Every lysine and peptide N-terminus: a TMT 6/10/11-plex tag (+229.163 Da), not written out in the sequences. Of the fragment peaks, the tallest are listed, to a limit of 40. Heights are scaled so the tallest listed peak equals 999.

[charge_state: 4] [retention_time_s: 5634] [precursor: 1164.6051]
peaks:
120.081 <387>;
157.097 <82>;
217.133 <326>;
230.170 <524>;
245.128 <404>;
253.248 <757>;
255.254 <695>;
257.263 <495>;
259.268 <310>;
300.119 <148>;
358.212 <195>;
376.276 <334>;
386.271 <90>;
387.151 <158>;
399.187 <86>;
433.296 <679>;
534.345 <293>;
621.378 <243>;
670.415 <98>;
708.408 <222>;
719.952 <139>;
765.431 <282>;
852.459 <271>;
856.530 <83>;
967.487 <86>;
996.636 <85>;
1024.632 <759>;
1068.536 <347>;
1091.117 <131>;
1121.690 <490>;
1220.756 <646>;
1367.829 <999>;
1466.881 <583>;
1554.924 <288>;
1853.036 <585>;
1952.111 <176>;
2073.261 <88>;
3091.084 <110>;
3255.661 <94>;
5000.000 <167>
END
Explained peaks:
m/z 376.28: y1
m/z 433.30: y2
m/z 534.35: y3
m/z 621.38: y4
m/z 708.41: y5
m/z 765.43: y6
m/z 852.46: y7
m/z 967.49: y8
m/z 1068.54: y9
m/z 386.27: b1
m/z 1024.63: b7
m/z 1121.69: b8
m/z 1220.76: b9
m/z 1367.83: b10
m/z 1466.88: b11
m/z 1853.04: b15
m/z 1952.11: b16
m/z 996.64: a7
m/z 217.13: int(PF-CO)
m/z 245.13: int(PF)
m/z 300.12: int(PSD)
m/z 358.21: int(PFL)
m/z 387.15: int(SPSD)
m/z 399.19: int(PSDV)
m/z 120.08: F immonium
m/z 230.17: whole tag
ID: RVPILSEPVFVSPSDVVESDEDFSASPFLLVTDSGSSTGK
Assignment confidence: 0.90
Modifications: only the fixed ones
Precursor error: -0.7 ppm
Cleavages seen: 17 of 39
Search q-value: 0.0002
Protein match: Inosine-5'-monophosphate dehydrogenase (KIW84_032991, A0A9D4XX99)
Protein positions: 105-144
Taxon: Pisum sativum

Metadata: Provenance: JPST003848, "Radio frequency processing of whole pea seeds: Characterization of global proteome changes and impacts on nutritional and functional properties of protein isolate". Origin (species): Lathyrus oleraceus subsp. oleraceus. Sample conditions: material: seed protein isolate. Proteins were cut into peptides with trypsin. MS instrument: Q Exactive.